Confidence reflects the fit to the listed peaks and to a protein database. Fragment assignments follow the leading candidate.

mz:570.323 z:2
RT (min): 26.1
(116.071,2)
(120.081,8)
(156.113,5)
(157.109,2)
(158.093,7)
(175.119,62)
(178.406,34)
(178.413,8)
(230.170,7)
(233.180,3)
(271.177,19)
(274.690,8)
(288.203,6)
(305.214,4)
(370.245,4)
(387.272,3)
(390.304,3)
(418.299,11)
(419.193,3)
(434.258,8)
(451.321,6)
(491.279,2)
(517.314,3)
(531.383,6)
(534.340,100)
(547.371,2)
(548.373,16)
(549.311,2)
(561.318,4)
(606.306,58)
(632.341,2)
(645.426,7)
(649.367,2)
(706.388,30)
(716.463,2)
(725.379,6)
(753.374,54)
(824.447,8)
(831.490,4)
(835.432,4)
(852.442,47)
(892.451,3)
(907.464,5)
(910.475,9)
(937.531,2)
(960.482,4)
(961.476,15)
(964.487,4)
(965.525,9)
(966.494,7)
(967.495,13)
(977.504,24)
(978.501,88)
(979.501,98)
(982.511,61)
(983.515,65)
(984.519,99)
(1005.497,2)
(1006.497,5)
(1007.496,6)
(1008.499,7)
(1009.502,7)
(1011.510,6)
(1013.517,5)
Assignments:
| m/z | ion |
|---|---|
| 175.12 | y1 +R |
| 288.20 | y2 +L |
| 387.27 | y3 +V |
| 534.34 | y4 +F |
| 649.37 | y5 +D |
| 706.39 | y6 +G |
| 434.26 | b1 +[TMTpro]-E |
| 491.28 | b2 +G |
| 606.31 | b3 +D |
| 753.37 | b4 +F |
| 852.44 | b5 +V |
| 965.53 | b6 +L |
| 157.11 | y1-H2O |
| 158.09 | y1-NH3 |
| 271.18 | y2-NH3 |
| 370.25 | y3-NH3 |
| 517.31 | y4-NH3 |
| 632.34 | y5-NH3 |
| 725.38 | a4 |
| 824.45 | a5 |
| 937.53 | a6 |
| 561.32 | p-H2O++ |
| 419.19 | GDFV internal |
| 120.08 | imm(F) |
| 305.21 | whole tag |
Potential peptides:
- [TMTpro]-EGDFVLR (very high, 99%)
Elemental formula: C45[13C]7H83N11[15N]2O15
Theoretical neutral mass: 1138.6307 Da
Intensity explained: 41%
Bond coverage: 6 of 6
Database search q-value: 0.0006
Taxon: Homo sapiens

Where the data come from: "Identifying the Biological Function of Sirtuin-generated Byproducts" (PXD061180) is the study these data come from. Sample source (organism): Homo sapiens. Enzyme: trypsin. Instrument = Orbitrap Fusion Lumos; fragmentation = HCD.